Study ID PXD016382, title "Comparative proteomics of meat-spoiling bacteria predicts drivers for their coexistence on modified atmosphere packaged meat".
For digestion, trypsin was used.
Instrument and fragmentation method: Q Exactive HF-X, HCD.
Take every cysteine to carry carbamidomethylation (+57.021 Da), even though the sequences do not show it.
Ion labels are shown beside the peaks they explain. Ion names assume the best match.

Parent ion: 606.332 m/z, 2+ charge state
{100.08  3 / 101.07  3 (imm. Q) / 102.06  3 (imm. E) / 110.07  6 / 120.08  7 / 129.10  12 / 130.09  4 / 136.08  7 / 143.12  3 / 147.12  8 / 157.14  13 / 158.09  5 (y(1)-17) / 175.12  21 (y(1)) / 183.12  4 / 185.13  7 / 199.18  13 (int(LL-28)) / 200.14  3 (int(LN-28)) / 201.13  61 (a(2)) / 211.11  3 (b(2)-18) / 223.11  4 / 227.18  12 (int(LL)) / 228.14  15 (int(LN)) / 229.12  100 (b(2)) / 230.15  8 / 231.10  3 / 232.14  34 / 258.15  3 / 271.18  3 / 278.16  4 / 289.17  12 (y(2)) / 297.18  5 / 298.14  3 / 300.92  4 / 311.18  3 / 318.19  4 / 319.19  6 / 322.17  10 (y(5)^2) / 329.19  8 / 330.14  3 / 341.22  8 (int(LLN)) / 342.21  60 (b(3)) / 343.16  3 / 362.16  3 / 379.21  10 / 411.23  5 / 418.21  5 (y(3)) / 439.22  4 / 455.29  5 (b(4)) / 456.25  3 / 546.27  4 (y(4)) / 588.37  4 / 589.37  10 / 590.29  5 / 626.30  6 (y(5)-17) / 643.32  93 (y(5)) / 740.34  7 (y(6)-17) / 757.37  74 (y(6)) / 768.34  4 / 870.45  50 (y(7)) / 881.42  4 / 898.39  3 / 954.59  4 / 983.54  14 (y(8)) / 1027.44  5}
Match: DLLLNPQENR
Posterior probability: 99%
Modified residues: none | Chemical formula: C51H86N16O18 | Theoretical neutral mass: 1210.6306 Da